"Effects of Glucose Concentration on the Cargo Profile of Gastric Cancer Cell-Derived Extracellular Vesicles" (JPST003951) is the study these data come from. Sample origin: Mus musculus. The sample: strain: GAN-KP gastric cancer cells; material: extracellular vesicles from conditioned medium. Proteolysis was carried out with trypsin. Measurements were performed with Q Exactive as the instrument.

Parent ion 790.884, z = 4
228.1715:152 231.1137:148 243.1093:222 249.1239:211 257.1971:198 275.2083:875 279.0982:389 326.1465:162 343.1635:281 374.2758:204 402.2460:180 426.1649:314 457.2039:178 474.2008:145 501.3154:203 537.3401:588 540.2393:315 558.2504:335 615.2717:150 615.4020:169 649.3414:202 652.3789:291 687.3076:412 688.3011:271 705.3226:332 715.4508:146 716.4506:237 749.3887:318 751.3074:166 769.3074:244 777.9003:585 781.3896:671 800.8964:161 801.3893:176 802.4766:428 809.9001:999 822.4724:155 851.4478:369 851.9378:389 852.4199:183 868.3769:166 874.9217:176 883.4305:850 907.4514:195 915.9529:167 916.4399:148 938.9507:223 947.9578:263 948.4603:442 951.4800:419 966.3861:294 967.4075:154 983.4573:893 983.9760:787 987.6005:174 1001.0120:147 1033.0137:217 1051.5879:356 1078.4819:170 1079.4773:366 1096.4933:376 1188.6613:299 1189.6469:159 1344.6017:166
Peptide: DVQNTFYDIVAEFGPM[+15.9949]EHTQAVDYVKK
Est. probability: 99%
Lower-ranked matches: none
Chemical formula: C142H210N34O46S
Calculated monoisotopic mass: 3159.4859 Da
Matched intensity: 72%
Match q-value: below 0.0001
Protein match: NADPH--cytochrome P450 reductase (Por, P37040)
Location: 639-665
Protein's organism: Mus musculus
Order not fixed by the main ion series: D1-Q3, D8-I9, P15-H18, T19-Q20, A21-V22
Marked peaks: 809.9001 y14²⁺ | 983.4573 y17²⁺ | 275.2083 y2 | 883.4305 y15²⁺ | 781.3896 y13²⁺ | 537.3401 y4 | 777.9003 y14-CH4SO²⁺ | 948.4603 y16²⁺ isotope | 951.4800 y17-CH4SO²⁺ | 687.3076 b6-H2O | 279.0982 internal YD | 1096.4933 b9 | 1079.4773 b9-NH3 | 1051.5879 y9 | 558.2504 b5 | 705.3226 b6 | 749.3887 y13-CH4SO²⁺ | 540.2393 b5-H2O | 426.1649 internal FYD | 966.3861 b8-NH3 | 652.3789 y5 | 343.1635 b3 | 688.3011 b6-NH3 | 947.9578 y16²⁺ | 938.9507 y16-H2O²⁺ | 243.1093 internal QN | 1033.0137 y18²⁺ | 249.1239 internal TF | 374.2758 y3 | 257.1971 y2-H2O | 457.2039 b4 | 801.3893 y14-NH3²⁺ | 874.9217 y15-NH3²⁺ | 1078.4819 b9-H2O | 915.9529 y16-CH4SO²⁺ | 868.3769 b7 | 800.8964 y14-H2O²⁺ | 822.4724 y7 | 228.1715 internal VK | 231.1137 internal TF-H2O | 1001.0120 y18-CH4SO²⁺